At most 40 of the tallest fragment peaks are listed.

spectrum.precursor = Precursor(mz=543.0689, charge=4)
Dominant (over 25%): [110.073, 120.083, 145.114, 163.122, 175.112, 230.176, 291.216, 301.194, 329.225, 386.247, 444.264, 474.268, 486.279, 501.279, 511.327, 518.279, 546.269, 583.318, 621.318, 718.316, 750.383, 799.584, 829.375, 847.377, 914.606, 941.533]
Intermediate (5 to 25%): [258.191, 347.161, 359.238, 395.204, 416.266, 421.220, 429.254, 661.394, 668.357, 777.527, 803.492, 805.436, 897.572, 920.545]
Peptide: [iTRAQ4plex]-RLK[iTRAQ4plex]IDPVVIEGDSFHR - 0.90
Calculated mass: 2168.2310 Da
Backbone bonds with an ion: 5 of 15
Organism: Acidithiobacillus ferrooxidans
Order taken from the database: R1-I4, P6-I9, G11-D12, S13-R16
Peak labels: 110.073 (imm. H), 120.083 (imm. F), 546.269 (y4), 718.316 (y6), 799.584 (b4), 803.492 (b12-H2O(2+)), 829.375 (y7-H2O), 847.377 (y7), 897.572 (b5-NH3), 914.606 (b5), 920.545 (b14-H2O(2+))

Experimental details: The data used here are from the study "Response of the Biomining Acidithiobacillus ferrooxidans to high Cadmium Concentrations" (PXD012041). Organism: Acidithiobacillus ferrooxidans ATCC 53993. Sample details: strain: ATCC 53993; material: cells; itraq mix: control (114), adapted to 100 mM CdSO4 (115), 60 min shock in 75 mM CdSO4 (116). The peptides result from digestion with trypsin. Measurements were performed with TripleTOF 5600 as the instrument.